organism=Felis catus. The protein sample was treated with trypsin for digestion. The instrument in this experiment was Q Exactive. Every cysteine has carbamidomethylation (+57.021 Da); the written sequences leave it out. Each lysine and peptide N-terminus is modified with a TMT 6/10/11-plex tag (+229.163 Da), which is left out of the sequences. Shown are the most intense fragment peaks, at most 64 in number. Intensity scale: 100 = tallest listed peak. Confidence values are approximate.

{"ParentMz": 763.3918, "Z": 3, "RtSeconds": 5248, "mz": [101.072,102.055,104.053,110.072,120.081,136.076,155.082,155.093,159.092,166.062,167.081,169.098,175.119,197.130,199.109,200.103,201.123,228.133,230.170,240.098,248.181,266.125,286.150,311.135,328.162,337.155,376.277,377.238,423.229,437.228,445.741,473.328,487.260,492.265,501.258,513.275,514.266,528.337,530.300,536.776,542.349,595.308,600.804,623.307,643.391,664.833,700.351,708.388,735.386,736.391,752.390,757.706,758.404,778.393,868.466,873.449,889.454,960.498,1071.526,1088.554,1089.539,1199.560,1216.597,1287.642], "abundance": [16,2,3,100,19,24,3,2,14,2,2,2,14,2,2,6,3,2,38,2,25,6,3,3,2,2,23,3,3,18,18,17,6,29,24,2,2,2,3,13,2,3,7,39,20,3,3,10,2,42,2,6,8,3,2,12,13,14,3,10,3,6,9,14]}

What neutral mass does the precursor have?
Neutral mass = 3 × (m/z − 1.00728) = 2287.154 Da.

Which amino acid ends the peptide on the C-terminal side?
Arginine, R.

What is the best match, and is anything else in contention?
FDMIHQAQQAMDINLQR
Match probability: 99%
Lower-ranked matches: none close

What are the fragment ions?
y1 (175.119) | y4 (530.300) | y5 (643.391) | y6 (758.404) | y7 (889.454) | y8 (960.498) | y9 (1088.554) | y10 (1216.597) | y11 (1287.642) | b1 (377.238) | b2 (492.265) | b3 (623.307) | b4 (736.391) | b5 (873.449) | b5²⁺ (437.228) | b6²⁺ (501.258) | b7²⁺ (536.776) | b8²⁺ (600.804) | b9²⁺ (664.833) | b10²⁺ (700.351) | y2-NH3 (286.150) | y4-NH3 (513.275) | y9-NH3 (1071.526) | a3 (595.308) | prec-NH3³⁺ (757.706) | int(QA) (200.103) | int(IN) (228.133) | int(HQ) (266.125) | int(QAQ) (328.162) | immonium Q (101.072) | immonium M (104.053) | immonium H (110.072) | immonium F (120.081) | tag ion (230.170)